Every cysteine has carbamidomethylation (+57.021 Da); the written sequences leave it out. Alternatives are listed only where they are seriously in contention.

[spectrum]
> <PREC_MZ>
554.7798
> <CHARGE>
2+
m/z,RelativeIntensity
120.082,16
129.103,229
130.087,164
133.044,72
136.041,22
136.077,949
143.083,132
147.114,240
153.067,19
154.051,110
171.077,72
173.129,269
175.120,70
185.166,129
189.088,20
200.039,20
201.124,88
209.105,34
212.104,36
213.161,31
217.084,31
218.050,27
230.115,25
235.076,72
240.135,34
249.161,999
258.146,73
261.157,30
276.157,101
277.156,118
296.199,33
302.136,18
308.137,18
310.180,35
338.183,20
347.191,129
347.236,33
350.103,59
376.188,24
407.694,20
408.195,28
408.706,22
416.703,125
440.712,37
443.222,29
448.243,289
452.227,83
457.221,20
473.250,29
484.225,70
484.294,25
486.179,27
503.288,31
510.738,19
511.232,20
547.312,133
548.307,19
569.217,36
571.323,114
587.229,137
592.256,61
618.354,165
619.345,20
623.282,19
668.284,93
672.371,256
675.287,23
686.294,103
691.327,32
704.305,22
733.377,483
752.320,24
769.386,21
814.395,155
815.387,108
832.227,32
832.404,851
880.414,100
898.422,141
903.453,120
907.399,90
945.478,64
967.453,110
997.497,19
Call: YICTSHTVK
Probability correct: 99%
Could also be: none
Modifications: only the fixed ones | Chemical formula: C48H77N13O15S | Error: +6.1 ppm | Matched intensity: 56% | Bonds covered: 7 of 8 | Source protein: NAD(P)-binding Rossmann-fold superfamily protein (CRL1, O22809) | Location: 250-258
Peak annotations: 129.103 y1-18, 130.087 y1-17, 133.044 C(cam) immonium, 136.077 Y immonium, 147.114 y1, 171.077 internal-TS-18, 173.129 internal-TV-28, 189.088 internal-TS, 201.124 internal-TV, 249.161 a2, 277.156 b2, 338.183 internal-HTV, 347.236 y3, 407.694 y7-18^2, 408.195 y7-17^2, 416.703 y7^2, 473.250 y8^2, 484.294 y4, 486.179 internal-CTSH, 571.323 y5, 672.371 y6, 814.395 y7-18, 815.387 y7-17, 832.404 y7, 945.478 y8

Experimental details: The material is from Arabidopsis thaliana. Recorded for this sample: strain: Col-0; genotype: wild type; material: seedlings (cotyledons); treatment: lincomycin; time: 6 days after sowing; extract: soluble protein fraction. The protease used was trypsin. The experiment used Q Exactive as its mass spectrometer.